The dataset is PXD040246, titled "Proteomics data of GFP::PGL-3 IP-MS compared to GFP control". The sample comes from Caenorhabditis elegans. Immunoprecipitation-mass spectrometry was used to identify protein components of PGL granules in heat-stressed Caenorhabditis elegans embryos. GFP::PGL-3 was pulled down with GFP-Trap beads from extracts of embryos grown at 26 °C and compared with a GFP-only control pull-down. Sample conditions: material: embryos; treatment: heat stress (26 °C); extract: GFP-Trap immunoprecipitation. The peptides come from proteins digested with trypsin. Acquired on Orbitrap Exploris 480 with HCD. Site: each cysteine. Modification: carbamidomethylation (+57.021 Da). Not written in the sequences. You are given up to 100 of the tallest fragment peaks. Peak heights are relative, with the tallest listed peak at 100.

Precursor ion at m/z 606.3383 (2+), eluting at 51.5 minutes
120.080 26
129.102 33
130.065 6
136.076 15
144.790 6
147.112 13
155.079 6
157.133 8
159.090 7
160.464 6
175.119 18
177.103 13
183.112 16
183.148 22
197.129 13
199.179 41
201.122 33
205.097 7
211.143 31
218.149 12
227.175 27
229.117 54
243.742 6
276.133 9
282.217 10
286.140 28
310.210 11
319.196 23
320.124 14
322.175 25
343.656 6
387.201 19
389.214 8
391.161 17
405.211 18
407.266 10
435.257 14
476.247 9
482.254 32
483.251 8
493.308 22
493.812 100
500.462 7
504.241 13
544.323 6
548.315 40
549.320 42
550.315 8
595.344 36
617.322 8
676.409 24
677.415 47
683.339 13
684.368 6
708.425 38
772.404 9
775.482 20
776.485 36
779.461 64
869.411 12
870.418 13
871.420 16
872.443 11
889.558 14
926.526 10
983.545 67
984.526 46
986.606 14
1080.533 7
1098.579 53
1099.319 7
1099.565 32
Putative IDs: {"IDGFAILYTAK": "very high, 99%"}
PTMs: none
Chemical formula: C58H90N12O16
Calculated monoisotopic mass: 1210.6598 Da
Explained intensity: 40%
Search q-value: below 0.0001
From protein: SH2 domain-containing protein (rde-2, Q19672)
Residues: 378-388
Species: Caenorhabditis elegans
Observed mass: 1210.662 Da
Order not fixed by the main ion series: none
Annotation:
ion	m/z
y9	983.545
y7	779.461
b2	229.117
y10	1098.579
y6	708.425
y5	595.344
y1-18	129.102
a2	201.122
y4	482.254
b3	286.140
imm. F	120.080
y3	319.196
int(DGFA)	391.161
imm. Y	136.076
int(DGF)	320.124
y1	147.112
b5	504.241
y2	218.149
y8	926.526
a5	476.247
int(GFA)	276.133
b6	617.322
int(GFAI)	389.214